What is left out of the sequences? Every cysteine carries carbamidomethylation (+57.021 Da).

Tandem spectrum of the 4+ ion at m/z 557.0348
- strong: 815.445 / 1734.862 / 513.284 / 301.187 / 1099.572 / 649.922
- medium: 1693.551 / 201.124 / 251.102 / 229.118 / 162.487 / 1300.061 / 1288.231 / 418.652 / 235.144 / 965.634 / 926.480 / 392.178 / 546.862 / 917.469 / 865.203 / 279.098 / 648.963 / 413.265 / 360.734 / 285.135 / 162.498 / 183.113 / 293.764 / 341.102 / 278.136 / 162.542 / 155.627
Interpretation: LDYVDLYLMHFPMGTKPGK
Reliability: probable, 90%
Monoisotopic mass: 2224.1061 Da | Precursor error: +1.8 ppm | Measured neutral mass: 2224.110 Da
What each peak is:
  201.12 a2
  229.12 b2
  251.10 internal DY-28
  279.10 internal DY
  285.14 internal HF
  301.19 y3
  392.18 b3
  815.45 y8
  917.47 y16^2
  1099.57 y10
  1734.86 y15

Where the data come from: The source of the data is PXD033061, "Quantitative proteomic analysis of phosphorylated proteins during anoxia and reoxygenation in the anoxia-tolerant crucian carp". The sample was obtained from Carassius carassius. Sample conditions: material: brain; extract: phosphopeptides (TiO2 enrichment). The protease used was trypsin. The spectra were recorded on Q Exactive.